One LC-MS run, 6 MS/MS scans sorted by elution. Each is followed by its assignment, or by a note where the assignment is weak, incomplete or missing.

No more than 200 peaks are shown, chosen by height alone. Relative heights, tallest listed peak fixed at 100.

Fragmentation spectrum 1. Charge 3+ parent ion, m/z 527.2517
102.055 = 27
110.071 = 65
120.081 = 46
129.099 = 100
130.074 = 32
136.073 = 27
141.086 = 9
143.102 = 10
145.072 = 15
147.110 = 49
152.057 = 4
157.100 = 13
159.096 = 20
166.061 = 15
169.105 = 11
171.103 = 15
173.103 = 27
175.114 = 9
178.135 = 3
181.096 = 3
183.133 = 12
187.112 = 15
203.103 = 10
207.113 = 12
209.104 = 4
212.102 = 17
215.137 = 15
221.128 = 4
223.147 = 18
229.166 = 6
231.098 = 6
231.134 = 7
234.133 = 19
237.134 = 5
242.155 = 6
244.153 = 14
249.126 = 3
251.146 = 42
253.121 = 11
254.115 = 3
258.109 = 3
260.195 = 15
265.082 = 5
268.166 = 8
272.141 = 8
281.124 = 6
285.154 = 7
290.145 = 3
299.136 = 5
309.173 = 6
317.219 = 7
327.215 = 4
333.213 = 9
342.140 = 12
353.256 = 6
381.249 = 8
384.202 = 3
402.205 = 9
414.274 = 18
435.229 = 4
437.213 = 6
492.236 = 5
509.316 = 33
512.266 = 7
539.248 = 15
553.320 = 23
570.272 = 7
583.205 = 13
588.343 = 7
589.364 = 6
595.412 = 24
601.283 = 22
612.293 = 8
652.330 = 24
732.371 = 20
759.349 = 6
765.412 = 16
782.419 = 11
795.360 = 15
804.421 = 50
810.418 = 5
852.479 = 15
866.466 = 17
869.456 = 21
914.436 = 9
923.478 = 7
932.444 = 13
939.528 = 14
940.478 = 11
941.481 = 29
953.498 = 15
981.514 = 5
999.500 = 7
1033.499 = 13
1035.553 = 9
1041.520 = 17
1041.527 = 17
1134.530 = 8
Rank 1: NPSFTTEADFHVSK, 99%
Fragment assignments: immonium E 102.055, immonium H 110.071, immonium F 120.081, y1 147.110, b2 212.102, b3-H2O 281.124, b3 299.136, y5++ 309.173, y3 333.213, y7++ 402.205, y6 732.371, y8-H2O 914.436, y8 932.444, y9 1033.499, y10 1134.530

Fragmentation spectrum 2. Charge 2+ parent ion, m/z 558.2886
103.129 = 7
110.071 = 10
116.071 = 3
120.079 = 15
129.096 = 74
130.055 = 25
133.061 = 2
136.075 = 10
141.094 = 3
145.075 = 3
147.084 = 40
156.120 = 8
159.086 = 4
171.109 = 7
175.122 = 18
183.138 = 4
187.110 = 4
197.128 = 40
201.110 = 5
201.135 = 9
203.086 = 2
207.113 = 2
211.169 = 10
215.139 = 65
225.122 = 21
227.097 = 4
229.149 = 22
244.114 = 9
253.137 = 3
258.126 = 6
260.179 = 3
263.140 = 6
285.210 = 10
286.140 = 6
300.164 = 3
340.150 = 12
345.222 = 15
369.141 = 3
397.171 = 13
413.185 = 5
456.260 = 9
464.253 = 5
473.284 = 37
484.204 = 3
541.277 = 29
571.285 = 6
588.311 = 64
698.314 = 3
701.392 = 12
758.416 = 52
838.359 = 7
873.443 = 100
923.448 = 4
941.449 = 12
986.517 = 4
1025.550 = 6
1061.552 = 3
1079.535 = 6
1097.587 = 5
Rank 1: EIN[Deamidated]GLDQGLR, 99%
Fragment assignments: y1 175.122, a2 215.139, b2-H2O 225.122, y5-NH3++ 286.140, b3-H2O 340.150, y3 345.222, b4-H2O 397.171, y4-NH3 456.260, y4 473.284, y5-NH3 571.285, y5 588.311, y6 701.392, y7 758.416, y8 873.443, b9-H2O 923.448, b9 941.449, y9 986.517

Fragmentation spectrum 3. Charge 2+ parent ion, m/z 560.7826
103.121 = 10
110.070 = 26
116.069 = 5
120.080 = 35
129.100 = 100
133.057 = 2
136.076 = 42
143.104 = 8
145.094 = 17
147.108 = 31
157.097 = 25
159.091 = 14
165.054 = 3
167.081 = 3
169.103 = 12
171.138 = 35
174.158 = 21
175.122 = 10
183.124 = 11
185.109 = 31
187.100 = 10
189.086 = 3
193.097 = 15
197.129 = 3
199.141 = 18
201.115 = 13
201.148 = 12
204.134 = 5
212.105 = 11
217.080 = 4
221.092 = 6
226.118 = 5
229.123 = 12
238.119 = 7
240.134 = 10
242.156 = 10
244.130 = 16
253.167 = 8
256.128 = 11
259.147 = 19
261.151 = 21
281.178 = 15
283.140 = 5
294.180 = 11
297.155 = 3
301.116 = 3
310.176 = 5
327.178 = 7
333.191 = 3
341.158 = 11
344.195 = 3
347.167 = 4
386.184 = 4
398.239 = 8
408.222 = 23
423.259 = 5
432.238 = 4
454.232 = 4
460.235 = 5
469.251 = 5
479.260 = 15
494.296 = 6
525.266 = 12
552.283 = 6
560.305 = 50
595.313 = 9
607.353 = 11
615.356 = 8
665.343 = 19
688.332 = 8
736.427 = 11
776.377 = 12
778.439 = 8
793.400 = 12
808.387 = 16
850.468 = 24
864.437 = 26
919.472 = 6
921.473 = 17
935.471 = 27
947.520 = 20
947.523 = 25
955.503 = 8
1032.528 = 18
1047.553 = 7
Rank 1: SPAAQWAFGGK selected as M+1, 99%
Fragment assignments: immonium F 120.080, y1-H2O 129.100, a2 157.097, immonium W 159.091, b2-H2O 167.081, y2 204.134, b3-H2O 238.119, y5++ 240.134, y3-NH3 244.130, b3 256.128, y3 261.151, int. AQW 386.184, y4 408.222, y5 479.260, y6 665.343, y7-NH3 776.377, y7 793.400, y8 864.437, y9 935.471, y10 1032.528

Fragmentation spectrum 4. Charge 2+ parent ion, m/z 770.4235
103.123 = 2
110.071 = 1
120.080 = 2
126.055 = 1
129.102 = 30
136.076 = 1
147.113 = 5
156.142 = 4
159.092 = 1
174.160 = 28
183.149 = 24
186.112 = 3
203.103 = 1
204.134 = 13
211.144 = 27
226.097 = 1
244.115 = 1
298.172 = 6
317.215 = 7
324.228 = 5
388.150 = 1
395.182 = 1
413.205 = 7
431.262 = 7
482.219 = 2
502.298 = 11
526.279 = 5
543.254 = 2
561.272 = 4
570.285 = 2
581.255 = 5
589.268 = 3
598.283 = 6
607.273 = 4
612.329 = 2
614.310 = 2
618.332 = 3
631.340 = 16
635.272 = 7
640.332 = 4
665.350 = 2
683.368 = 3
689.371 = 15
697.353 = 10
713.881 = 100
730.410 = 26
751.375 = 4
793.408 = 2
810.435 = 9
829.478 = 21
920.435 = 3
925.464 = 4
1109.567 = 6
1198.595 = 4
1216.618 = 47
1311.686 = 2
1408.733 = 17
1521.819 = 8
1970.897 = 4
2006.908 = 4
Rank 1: IALSENS[Dehydrated]IVEANLGK, 35% or IALS[Dehydrated]ENSIVEANLGK, 35% or IALSE[Dehydrated]NSIVEANLGK, 15% or another sequence or form, 15%
Fragment assignments under the best match: y1-H2O 129.102, y1 147.113, y2 204.134, y3 317.215, y4 431.262, y5 502.298, y6-NH3 614.310, y6 631.340, b7 697.353, y14++ 713.881, y7 730.410, b8-NH3 793.408, b8 810.435, y14-H2O 1408.733

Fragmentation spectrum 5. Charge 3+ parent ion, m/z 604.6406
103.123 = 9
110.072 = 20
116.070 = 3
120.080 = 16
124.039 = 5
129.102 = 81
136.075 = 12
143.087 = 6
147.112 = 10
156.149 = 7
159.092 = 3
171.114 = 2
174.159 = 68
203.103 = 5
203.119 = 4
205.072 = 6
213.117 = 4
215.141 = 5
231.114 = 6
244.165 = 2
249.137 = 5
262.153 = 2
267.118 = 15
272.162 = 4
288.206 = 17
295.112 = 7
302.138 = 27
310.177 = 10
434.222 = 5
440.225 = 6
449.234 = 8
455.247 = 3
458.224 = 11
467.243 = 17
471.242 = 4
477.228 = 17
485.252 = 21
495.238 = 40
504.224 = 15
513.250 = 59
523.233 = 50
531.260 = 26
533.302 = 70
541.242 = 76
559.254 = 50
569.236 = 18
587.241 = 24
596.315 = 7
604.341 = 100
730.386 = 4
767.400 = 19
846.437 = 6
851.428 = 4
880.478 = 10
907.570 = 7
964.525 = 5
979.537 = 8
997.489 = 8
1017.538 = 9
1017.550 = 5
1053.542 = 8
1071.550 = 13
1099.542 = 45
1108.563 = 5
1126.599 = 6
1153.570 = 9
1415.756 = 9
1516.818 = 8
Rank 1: M[Oxidation]FTGIVEHIGTVAEYK selected as M+1, 75% or another sequence or form, 25%
Fragment assignments: immonium H 110.072, immonium F 120.080, y1-H2O 129.102, immonium Y 136.075, y1 147.112, b2-CH4SO 231.114, a2 267.118, b2 295.112, y2 310.177, y7 767.400, y8 880.478, y9 1017.538, y13 1415.756, y14 1516.818

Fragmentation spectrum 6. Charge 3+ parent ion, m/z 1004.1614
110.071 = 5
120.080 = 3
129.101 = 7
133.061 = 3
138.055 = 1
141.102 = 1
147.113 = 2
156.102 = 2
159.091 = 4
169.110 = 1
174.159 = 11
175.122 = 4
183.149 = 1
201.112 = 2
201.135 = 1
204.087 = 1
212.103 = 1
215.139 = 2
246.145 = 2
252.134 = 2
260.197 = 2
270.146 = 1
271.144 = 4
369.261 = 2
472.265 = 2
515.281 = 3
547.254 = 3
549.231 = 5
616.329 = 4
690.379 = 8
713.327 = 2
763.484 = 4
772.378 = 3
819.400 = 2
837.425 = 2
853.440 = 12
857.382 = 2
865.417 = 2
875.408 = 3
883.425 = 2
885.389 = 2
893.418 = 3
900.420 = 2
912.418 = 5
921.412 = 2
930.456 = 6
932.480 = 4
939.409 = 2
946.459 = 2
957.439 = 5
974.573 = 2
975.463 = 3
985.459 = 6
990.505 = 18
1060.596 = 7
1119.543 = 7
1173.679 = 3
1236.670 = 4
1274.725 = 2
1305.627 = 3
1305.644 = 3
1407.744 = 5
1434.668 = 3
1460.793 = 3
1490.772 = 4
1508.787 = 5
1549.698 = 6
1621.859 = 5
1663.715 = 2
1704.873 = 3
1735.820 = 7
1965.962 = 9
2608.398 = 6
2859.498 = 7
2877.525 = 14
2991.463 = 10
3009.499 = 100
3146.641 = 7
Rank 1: LVRPQVFGYITADDEWEHYSSELVR selected as M+1, 99%
Fragment assignments: immonium H 110.071, immonium F 120.080, immonium W 159.091, y1 175.122, b3 369.261, y6 690.379, y7 853.440, y8 990.505, b9 1060.596, y9 1119.543, b10 1173.679, b11 1274.725, y10 1305.627, y11 1434.668, b13 1460.793, y12 1549.698, b15 1704.873

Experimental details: Cleavage enzyme: trypsin.